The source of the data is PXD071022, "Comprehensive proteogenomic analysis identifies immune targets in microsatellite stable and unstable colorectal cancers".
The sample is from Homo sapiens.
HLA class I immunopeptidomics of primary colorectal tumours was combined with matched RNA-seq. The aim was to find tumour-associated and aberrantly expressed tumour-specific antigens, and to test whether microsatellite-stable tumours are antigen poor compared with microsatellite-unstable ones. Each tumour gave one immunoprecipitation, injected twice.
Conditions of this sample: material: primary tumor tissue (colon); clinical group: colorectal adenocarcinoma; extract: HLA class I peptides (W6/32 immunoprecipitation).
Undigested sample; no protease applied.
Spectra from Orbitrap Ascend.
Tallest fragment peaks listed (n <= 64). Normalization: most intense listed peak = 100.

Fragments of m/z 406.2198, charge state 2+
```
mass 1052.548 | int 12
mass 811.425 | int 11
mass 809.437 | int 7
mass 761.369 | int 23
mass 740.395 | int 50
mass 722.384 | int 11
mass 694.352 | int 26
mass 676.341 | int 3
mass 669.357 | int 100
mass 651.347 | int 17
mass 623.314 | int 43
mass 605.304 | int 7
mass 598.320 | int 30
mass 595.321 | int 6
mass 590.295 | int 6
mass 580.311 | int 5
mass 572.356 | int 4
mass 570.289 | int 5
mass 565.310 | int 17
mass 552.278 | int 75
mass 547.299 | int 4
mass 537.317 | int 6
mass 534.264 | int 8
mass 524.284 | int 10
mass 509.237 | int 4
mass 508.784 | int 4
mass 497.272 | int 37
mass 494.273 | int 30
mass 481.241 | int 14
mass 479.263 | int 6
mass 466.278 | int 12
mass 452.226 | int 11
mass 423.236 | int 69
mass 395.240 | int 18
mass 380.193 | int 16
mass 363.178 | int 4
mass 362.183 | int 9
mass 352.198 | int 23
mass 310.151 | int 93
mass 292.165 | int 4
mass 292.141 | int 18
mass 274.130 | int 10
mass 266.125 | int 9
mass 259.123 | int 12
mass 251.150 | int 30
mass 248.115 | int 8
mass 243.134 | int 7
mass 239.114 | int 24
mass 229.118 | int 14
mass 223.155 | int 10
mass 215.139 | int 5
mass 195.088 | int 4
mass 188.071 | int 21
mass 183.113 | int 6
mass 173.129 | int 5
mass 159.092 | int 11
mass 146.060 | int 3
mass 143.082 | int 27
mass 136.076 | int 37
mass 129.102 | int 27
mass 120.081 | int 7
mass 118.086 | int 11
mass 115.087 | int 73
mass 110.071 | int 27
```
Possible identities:
  AAATHLEV (0.99)
Mods: none
Chemical formula: C35H58N10O12
Cleavages seen: 7 of 7
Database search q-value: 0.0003
Protein match: GPI-anchor transamidase component PIGS (PIGS, Q96S52)
Organism: Homo sapiens
Neutral mass: 810.425 Da
Residues whose order the peaks leave open: none
Peak labels:
mz,ion
110.071,imm(H)
115.087,a2
118.086,y1
143.082,b2
229.118,y2-H2O
292.141,int ATH-H2O
310.151,int ATH
352.198,int THL
362.183,int HLE-H2O
380.193,int HLE
423.236,int ATHL
452.226,b5
479.263,y4-H2O
481.241,int THLE
497.272,y4
537.317,a6
547.299,b6-H2O
565.310,b6
580.311,y5-H2O
598.320,y5
651.347,y6-H2O
669.357,y6
676.341,b7-H2O
694.352,b7
722.384,y7-H2O
740.395,y7